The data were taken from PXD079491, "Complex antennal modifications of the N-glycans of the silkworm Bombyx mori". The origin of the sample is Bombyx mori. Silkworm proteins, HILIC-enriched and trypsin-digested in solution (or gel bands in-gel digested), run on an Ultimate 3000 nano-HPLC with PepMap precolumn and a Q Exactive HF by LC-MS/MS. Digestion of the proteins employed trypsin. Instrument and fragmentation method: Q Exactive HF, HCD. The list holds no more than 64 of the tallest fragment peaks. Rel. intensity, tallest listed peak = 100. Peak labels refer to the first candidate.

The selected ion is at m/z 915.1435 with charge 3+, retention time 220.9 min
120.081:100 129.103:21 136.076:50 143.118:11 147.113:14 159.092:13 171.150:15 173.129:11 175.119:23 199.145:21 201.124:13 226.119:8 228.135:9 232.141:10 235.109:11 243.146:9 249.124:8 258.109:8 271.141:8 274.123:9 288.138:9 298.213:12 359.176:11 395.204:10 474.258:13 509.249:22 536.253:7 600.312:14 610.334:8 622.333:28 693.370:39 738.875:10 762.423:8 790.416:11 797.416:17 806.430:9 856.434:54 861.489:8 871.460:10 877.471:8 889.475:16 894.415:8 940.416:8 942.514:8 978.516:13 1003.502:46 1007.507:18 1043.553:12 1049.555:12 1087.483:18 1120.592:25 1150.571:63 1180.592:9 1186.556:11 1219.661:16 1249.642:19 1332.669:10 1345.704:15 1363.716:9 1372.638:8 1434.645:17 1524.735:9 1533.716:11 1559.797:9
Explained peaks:
ion	m/z
y1	175.119
y2	232.141
y3	395.204
y4	509.249
y5	622.333
y6	693.370
y7	856.434
y8	1003.502
y9	1150.571
y10	1249.642
y13	1524.735
b3	288.138
b4	359.176
b8	894.415
b9	1007.507
b10	1120.592
b11	1219.661
b13	1363.716
b13-18	1345.704
a2	129.103
int IN	228.135
int YA	235.109
int PFYQ	536.253
int PFYQLL	762.423
F immonium	120.081
Y immonium	136.076
Leading candidate: VGMAPFYQLLVGSMVFFYAINYGR, 99%
Calculated mass: 2742.3702 Da | Explained intensity: 60% | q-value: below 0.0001 | Species: Bombyx mori